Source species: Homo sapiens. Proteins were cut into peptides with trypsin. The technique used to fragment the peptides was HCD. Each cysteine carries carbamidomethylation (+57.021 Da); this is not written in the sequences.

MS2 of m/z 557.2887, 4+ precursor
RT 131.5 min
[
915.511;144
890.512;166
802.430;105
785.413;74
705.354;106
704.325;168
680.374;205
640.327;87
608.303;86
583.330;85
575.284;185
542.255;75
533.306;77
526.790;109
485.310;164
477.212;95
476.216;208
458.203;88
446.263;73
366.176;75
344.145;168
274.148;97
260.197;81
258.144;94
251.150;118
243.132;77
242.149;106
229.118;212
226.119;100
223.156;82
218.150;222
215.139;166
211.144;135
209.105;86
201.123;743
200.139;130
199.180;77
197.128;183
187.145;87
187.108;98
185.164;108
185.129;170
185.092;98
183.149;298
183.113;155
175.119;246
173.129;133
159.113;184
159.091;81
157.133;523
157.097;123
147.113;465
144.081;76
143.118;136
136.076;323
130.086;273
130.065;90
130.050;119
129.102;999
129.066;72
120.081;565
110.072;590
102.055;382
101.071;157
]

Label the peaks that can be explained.
147.113 y1, 218.150 y2, 446.263 y4, 802.430 y7, 915.511 y8, 526.790 y9^2, 583.330 y10^2, 200.139 b2, 476.216 b4, 575.284 b5, 704.325 b6, 129.102 y1-18, 130.086 y1-17, 201.123 y2-17, 183.113 b2-17, 458.203 b4-18, 640.327 b6-64, 344.145 int IDD, 366.176 int DLH, 101.071 immonium Q, 102.055 immonium E, 110.072 immonium H

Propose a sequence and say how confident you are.
KAM[Oxidation]EVEIEDLHLQIDDIAK, firm

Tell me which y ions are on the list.
y1, y2, y4, y7, y8, y9 and y10.

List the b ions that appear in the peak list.
b2, b4, b5 and b6.

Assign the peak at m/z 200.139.
m/z 200.139 represents b2, namely the first 2 residues (KA), charge 1+.